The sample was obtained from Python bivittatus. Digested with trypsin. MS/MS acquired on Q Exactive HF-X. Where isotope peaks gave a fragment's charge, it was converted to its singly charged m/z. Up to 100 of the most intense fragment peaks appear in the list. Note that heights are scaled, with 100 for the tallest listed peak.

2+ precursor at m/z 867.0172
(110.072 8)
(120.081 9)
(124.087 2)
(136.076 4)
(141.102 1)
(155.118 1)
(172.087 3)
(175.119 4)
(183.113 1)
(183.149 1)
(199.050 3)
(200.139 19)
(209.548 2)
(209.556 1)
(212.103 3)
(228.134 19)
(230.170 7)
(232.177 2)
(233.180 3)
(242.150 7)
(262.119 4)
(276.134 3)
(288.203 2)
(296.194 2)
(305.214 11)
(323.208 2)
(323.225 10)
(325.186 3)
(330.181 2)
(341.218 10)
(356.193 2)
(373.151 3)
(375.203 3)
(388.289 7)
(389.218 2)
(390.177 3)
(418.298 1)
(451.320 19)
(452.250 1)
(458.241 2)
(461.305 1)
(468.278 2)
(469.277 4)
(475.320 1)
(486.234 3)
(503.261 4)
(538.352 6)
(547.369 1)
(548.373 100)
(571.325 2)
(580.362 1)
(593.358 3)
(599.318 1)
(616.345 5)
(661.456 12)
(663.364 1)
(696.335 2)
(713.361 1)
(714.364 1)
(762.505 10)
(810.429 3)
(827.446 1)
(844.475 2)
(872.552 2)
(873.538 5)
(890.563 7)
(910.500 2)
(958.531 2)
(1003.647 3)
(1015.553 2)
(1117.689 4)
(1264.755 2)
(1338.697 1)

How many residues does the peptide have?
Residues: 12.

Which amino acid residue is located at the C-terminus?
That is lysine (K).

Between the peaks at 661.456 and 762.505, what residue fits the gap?
Taking the difference yields 101.049, in agreement with threonine (T), residue mass 101.048.

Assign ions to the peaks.
| m/z | ion |
|---|---|
| 451.320 | y1 |
| 548.373 | y2 |
| 661.456 | y3 |
| 762.505 | y4 |
| 890.563 | y5 |
| 1003.647 | y6 |
| 1117.689 | y7 |
| 1264.755 | y8 |
| 228.134 | b2 |
| 341.218 | b3 |
| 469.277 | b4 |
| 616.345 | b5 |
| 872.552 | y5-18 |
| 873.538 | y5-17 |
| 323.208 | b3-18 |
| 452.250 | b4-17 |
| 599.318 | b5-17 |
| 713.361 | b6-17 |
| 200.139 | a2 |
| 242.150 | internal-LQ |
| 262.119 | internal-FN |
| 276.134 | internal-QF |
| 356.193 | internal-NLQ |
| 375.203 | internal-FNL |
| 389.218 | internal-LQF |
| 390.177 | internal-QFN |
| 503.261 | internal-LQFN |
| 120.081 | F immonium |
| 305.214 | cleaved tag |

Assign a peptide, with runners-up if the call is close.
NILQFNLQTLPK(tmtpro) [99%]